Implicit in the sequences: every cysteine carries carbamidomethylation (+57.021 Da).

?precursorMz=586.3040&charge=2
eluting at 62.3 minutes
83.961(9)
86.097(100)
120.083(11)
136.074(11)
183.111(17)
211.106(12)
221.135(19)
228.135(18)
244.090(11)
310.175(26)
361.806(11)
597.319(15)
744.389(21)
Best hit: INEAFSSLYK, probability 90%
Modifications: none
Molecular formula: C54H82N12O17
Error: +1.2 ppm
Intensity explained: 76%
Bond coverage: 4 of 9
Protein's organism: Streptococcus pneumoniae
Observed mass: 1170.593 Da
Fragment ions: 86.097 [L/I immonium], 120.083 [F immonium], 136.074 [Y immonium], 211.106 [b2-NH3], 228.135 [b2], 310.175 [y2], 597.319 [y5], 744.389 [y6]

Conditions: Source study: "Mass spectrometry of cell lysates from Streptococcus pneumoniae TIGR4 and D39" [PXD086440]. The study covers Streptococcus pneumoniae TIGR4 and Streptococcus pneumoniae D39. The sample: strain: TIGR4; genotype: wild type; material: cell lysate; extract: size-exclusion fractions 4-5, >10 kDa, SDS-PAGE band. Proteins were subjected to digestion with trypsin. The peptides were measured on Q Exactive HF.